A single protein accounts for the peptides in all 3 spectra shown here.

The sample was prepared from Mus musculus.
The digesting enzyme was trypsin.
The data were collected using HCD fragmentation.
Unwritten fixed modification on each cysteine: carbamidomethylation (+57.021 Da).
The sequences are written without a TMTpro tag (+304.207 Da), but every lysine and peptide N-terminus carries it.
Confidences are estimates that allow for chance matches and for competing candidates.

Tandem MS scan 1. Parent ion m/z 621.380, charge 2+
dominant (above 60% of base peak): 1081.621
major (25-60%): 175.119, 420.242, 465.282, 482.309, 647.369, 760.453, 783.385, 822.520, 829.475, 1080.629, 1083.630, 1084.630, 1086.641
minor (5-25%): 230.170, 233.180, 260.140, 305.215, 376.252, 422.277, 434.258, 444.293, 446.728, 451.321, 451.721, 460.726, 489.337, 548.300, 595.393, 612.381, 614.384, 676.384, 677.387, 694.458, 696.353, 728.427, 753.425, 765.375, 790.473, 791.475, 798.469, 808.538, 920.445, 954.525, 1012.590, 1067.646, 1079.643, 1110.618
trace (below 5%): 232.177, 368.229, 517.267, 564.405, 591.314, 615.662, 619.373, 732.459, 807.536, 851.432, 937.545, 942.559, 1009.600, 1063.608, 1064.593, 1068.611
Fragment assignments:
y1 175.12
cleaved tag 305.22
y3-NH3 368.23
b1 420.24
y4-NH3 465.28
y4 482.31
b2 548.30
y5 595.39
precursor-H2O 2+ 612.38
a3 619.37
b3 647.37
y6 694.46
a4 732.46
b4 760.45
y7 822.52
b7 1067.65
Possible peptides:
1. DQVLPPLR: near certain, 99%

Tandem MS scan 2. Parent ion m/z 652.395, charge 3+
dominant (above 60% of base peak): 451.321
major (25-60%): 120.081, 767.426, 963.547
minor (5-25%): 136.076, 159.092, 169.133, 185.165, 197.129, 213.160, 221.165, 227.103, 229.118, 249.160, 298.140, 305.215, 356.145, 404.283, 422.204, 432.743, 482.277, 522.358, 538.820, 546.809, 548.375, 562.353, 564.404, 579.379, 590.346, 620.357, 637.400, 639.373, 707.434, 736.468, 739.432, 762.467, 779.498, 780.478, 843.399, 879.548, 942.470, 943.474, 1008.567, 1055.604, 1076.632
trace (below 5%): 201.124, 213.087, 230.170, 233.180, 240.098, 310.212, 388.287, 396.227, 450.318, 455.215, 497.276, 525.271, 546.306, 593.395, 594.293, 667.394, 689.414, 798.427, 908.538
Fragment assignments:
immonium F 120.08
int(PV-CO) 169.13
int(VI-CO) 185.17
int(PV) 197.13
int(SL) 201.12
int(VI) 213.16
int(VE) 229.12
cleaved tag 305.22
int(PVI) 310.21
b1 404.28
y1 451.32
y2 564.40
b3 620.36
a4 739.43
y4-H2O 762.47
b4 767.43
y4 780.48
y5 879.55
b6 963.55
b7 1076.63
Possible peptides:
1. VSEFPVIVESLK: near certain, 99%

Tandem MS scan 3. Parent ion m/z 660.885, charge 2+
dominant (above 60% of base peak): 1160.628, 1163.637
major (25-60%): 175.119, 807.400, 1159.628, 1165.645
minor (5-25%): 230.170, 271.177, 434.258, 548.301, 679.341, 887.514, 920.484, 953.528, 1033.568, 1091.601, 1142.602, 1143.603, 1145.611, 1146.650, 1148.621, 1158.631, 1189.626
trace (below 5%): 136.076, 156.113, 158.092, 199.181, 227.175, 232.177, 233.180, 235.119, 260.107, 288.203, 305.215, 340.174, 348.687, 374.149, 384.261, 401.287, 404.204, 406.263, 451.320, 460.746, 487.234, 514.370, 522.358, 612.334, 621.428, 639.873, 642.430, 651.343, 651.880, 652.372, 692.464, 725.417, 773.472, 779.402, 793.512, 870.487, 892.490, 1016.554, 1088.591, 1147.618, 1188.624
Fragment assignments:
y1-NH3 158.09
y1 175.12
y2-NH3 271.18
y2 288.20
cleaved tag 305.22
int(NMQ) 374.15
y3-NH3 384.26
y3 401.29
a1 406.26
b1 434.26
int(NMQI) 487.23
y4 514.37
b2 548.30
y5 642.43
a3 651.34
precursor-H2O 2+ 651.88
precursor-NH3 2+ 652.37
b3 679.34
y6 773.47
a4 779.40
b4 807.40
y7-NH3 870.49
y7 887.51
a5 892.49
b5 920.48
b6 1033.57
b7 1146.65
Possible peptides:
1. ENMQILLR: near certain, 99%

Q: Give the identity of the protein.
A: Chaperone Ric-8B (Ric8b, Q80XE1).

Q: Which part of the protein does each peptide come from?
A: ENMQILLR (87-94), VSEFPVIVESLK (108-119), DQVLPPLR (386-393).

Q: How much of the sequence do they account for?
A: Covered residues: 28/520 (5%).